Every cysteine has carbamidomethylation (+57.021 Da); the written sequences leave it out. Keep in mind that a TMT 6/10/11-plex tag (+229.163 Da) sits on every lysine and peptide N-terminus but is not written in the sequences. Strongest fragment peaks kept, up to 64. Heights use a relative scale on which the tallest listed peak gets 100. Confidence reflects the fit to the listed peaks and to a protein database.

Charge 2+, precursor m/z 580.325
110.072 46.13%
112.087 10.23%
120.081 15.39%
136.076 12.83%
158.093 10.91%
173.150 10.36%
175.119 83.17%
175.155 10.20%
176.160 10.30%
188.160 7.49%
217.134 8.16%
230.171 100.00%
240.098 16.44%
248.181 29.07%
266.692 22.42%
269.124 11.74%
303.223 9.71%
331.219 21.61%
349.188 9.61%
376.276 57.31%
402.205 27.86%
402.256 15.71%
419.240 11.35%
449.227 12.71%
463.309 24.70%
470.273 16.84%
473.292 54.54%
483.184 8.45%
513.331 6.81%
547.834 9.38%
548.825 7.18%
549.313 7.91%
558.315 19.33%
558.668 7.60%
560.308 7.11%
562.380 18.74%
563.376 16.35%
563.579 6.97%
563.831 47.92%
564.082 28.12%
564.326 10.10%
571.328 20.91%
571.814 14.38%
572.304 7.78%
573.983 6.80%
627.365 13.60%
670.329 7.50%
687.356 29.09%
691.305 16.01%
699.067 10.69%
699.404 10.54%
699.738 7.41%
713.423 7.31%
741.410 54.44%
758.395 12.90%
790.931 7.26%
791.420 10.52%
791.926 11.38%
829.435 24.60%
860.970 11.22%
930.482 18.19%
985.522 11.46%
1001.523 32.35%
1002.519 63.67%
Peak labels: 175.119 (y1); 419.240 (y3); 687.356 (y6); 758.395 (y7); 829.435 (y8); 331.219 (b1); 402.256 (b2); 473.292 (b3); 627.365 (b5); 741.410 (b6); 158.093 (y1-NH3); 670.329 (y6-NH3); 303.223 (a1); 571.814 (parent-NH3++); 269.124 (int(PGN)); 112.087 (imm. R-NH3); 120.081 (imm. F); 230.171 (cleaved tag)
Assignment: TAAPGNPFR
Assignment confidence: confident, 99%
Other possibilities: none found
Monoisotopic mass: 1158.6348 Da
Bonds covered: 6 of 8
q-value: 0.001
Species: Rattus norvegicus
Neutral mass: 1158.635 Da
Residues whose order the peaks leave open: P4-G5, P7-F8

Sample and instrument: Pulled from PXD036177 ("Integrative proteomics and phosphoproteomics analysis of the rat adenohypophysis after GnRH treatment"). Organism: Rattus norvegicus. Experimental condition: material: adenohypophysis; multiplexed conditions: negative control and GnRH (gonadorelin) treated. Protein digestion was performed with trypsin. Acquired on Q Exactive HF with HCD.